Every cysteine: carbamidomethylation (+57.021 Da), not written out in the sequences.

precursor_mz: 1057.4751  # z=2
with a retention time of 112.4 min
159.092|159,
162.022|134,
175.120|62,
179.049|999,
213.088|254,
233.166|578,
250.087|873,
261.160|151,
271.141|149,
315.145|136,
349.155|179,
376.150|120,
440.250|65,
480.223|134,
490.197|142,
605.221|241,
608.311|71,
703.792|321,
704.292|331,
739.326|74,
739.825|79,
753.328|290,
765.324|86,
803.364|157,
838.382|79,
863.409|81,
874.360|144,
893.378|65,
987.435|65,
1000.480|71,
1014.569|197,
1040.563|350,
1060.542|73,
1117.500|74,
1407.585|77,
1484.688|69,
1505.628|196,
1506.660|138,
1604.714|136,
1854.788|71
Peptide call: FLPDYNDVYLHCEVVAC - strong
Formula: C95H136N22O29S2; Monoisotopic mass: 2112.9285 Da; Matched intensity: 51%; Bond coverage: 7 of 16; Taxon: Nematostella vectensis; Measured neutral mass: 2112.936 Da; Specificity: one end was not made by the enzyme; Residues the ladder does not order: F1-L2, P3-Y5, N6-Y9, H11-V14
Matched peaks:
y1 179.049
a2 233.166
y2 250.087
b2 261.160
y3 349.155
PDY internal 376.150
PDYN internal 490.197
PDYND internal 605.221
PDYNDV internal 704.292
y12++ 739.825
y7 874.360
y8 987.435

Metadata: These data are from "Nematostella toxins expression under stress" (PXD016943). The sample material stems from Nematostella vectensis. The peptides result from digestion with trypsin. The spectra come from Q Exactive, and fragmentation was by HCD.